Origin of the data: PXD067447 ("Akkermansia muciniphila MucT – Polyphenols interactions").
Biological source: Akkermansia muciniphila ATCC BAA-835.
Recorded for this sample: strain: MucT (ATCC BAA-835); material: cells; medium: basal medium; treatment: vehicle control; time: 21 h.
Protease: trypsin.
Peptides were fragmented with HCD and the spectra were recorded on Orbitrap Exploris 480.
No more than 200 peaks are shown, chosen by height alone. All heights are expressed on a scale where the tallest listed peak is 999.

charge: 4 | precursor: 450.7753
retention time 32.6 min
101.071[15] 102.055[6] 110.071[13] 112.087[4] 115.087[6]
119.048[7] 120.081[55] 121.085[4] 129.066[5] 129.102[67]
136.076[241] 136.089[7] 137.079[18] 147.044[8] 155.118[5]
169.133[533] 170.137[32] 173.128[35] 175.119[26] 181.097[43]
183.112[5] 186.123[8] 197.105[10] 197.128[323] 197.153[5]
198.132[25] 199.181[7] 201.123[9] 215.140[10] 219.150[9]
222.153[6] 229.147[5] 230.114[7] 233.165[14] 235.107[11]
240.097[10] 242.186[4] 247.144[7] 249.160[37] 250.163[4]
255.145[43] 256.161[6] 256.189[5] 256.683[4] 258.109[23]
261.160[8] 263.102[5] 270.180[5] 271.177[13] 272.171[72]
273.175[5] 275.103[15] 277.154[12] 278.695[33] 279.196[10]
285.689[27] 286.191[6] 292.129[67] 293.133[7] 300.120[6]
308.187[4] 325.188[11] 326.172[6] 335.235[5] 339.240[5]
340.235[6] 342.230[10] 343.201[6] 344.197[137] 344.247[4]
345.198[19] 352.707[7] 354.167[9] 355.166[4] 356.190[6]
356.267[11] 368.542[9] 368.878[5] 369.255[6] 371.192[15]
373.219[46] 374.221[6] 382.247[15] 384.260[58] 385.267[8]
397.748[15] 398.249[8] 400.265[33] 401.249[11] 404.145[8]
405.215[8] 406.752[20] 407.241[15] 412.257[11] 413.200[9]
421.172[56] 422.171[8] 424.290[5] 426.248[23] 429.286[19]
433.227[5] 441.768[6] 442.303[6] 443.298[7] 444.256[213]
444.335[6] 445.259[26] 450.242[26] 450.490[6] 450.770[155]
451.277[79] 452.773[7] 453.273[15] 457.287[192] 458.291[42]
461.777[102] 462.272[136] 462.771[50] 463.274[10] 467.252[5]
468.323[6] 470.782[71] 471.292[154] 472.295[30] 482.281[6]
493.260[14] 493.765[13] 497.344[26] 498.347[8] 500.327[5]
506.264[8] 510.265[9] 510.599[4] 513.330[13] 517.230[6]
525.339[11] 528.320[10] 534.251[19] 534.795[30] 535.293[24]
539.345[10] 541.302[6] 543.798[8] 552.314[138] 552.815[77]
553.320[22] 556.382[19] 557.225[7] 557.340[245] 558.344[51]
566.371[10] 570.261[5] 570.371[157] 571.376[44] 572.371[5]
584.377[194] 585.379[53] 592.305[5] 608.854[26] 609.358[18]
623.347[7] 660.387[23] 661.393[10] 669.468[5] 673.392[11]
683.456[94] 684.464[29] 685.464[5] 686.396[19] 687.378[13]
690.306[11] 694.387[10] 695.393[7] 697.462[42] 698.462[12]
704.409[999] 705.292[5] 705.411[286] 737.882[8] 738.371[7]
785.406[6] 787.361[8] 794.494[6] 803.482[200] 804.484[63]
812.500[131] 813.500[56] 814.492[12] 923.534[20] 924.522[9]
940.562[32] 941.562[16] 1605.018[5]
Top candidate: SLKAAILYQEILGKPR, 0.99
PTMs: none
Formula: C83H142N22O22
Precursor error: +2.9 ppm
Intensity explained: 40%
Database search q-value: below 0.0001
Protein match: Uncharacterized protein (Amuc_0715, B2UQ17)
Protein positions: 188-203
Organism: Akkermansia muciniphila
Precursor neutral mass: 1799.072 Da
Order not fixed by the main ion series: S1-L2, K3-A5
Peak assignments:
136.08 imm(Y)
584.38 b(6)
457.29 y(4)
570.37 y(5)
450.77 precursor 4+
471.29 b(5)
552.31 y(9) 2+
462.27 y(8)-NH3 2+
812.50 y(7)
461.78 y(8)-H2O 2+
683.46 y(6)
552.82 y(9) 2+ M+1
272.17 y(2)
470.78 y(8) 2+
384.26 LKAA internal
421.17 YQE internal
813.50 y(7) M+1
585.38 b(6) M+1
462.77 y(8)-NH3 2+ M+1
571.38 y(5) M+1
255.15 y(2)-NH3
697.46 b(7)
458.29 y(4) M+1
173.13 a(2)
400.27 y(3)
940.56 y(8)
472.30 b(5) M+1
684.46 y(6) M+1
285.69 y(5) 2+
175.12 y(1)
608.85 y(10) 2+
553.32 y(9) 2+ M+2
406.75 y(7) 2+
923.53 y(8)-NH3
534.25 LYQE internal
556.38 a(6)
609.36 y(10) 2+ M+1
137.08 imm(Y) M+1
941.56 y(8) M+1
371.19 QEI internal
101.07 imm(Q)
382.25 b(4)-H2O
397.75 y(7)-H2O 2+
271.18 KAA internal
698.46 b(7) M+1
463.27 y(8)-NH3 2+ M+2
342.23 y(6) 2+
566.37 b(6)-H2O
201.12 b(2)
368.54 y(9) 3+
385.27 LKAA internal M+1
405.22 LYQ internal
543.80 y(9)-NH3 2+
422.17 YQE internal M+1
398.25 y(7)-H2O 2+ M+1
443.30 a(5)
794.49 y(7)-H2O
102.06 imm(E)
286.19 y(5) 2+ M+1
685.46 y(6) M+2
273.18 y(2) M+1
669.47 a(7)
229.15 y(4) 2+
368.88 y(9) 3+ M+1
183.11 b(2)-H2O
112.09 imm(R-NH3)